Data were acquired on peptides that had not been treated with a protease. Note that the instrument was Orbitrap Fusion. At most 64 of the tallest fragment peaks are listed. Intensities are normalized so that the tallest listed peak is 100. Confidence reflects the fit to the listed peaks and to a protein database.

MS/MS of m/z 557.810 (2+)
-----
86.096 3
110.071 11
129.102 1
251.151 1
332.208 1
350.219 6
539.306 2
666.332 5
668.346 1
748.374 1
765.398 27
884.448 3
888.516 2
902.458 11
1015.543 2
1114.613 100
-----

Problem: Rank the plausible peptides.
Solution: VLHPEQHRV (confidence 0.99)

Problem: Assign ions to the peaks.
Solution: 86.096 imm. L/I, 110.071 imm. H, 332.208 b3-H2O, 350.219 b3, 539.306 y4, 668.346 y5, 748.374 y6-NH3, 765.398 y6, 884.448 y7-H2O, 902.458 y7, 1015.543 y8, 1114.613 p